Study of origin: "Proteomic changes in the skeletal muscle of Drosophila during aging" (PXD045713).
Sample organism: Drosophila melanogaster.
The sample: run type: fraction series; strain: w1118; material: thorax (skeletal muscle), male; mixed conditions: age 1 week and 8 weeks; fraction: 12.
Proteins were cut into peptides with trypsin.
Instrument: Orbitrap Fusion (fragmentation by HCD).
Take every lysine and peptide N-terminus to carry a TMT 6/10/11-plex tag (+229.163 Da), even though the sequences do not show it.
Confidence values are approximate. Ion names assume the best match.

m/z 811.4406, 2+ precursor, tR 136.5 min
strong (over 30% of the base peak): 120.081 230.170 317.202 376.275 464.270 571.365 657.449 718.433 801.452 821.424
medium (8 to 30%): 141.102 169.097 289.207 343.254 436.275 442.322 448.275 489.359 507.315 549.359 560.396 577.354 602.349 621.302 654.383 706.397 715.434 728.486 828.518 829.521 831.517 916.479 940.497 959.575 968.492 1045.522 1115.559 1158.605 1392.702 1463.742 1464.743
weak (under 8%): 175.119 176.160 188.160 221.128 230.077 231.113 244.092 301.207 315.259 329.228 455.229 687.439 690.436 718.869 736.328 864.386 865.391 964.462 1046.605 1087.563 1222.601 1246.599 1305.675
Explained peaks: 376.275: y1 +K, 507.315: y2 +M, 654.383: y3 +F, 801.452: y4 +F, 916.479: y5 +D, 1045.522: y6 +E, 1158.605: y7 +L, 1305.675: y8 +F, 317.202: b1 +S, 464.270: b2 +F, 577.354: b3 +L, 706.397: b4 +E, 821.424: b5 +D, 968.492: b6 +F, 1115.559: b7 +F, 1246.599: b8 +M, 289.207: a1, 436.275: a2, 549.359: a3, 940.497: a6, 1087.563: a7, 120.081: imm. F, 230.170: cleaved tag
Leading candidate: SFLEDFFMK (confidence 99%)
Modified residues: only the fixed ones
Formula: C72[13C]8H118N12[15N]2O19S
Monoisotopic mass: 1620.8627 Da
Explained intensity: 55%
Measured neutral mass: 1620.867 Da
Stretches of unproven order: none